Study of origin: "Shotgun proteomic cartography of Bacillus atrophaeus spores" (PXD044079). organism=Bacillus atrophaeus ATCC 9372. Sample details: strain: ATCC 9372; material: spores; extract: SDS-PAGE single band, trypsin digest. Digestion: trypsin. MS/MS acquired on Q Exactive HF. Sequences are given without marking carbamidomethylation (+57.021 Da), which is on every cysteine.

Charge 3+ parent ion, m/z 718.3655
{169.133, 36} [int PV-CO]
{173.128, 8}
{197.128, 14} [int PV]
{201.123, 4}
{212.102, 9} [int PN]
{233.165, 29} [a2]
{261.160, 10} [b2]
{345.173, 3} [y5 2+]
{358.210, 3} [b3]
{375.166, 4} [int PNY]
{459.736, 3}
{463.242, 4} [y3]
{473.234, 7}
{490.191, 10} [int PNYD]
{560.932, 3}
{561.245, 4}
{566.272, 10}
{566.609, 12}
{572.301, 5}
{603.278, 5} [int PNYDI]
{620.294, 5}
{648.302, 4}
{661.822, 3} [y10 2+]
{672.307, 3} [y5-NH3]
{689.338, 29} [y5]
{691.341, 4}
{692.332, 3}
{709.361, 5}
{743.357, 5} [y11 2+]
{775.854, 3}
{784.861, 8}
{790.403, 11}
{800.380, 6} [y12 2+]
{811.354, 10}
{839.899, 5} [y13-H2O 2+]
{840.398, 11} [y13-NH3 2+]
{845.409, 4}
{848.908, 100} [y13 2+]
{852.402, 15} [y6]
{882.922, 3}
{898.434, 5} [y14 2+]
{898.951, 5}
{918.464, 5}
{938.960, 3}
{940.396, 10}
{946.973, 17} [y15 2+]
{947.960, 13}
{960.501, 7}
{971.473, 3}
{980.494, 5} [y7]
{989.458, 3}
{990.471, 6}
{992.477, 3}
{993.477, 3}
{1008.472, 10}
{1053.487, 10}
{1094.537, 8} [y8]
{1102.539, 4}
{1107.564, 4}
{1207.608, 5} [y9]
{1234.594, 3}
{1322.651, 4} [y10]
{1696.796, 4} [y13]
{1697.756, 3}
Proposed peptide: LFPVPNYDINKYPECRK [99%]
Molecular formula: C99H149N25O27S; Monoisotopic mass: 2152.0775 Da; Explained intensity: 63%; Cleavages seen: 12 of 16; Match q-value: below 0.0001; From protein: CotJC protein (BATR1942_10415, A0ABM5LYM1); Protein positions: 203-219; Measured neutral mass: 2152.075 Da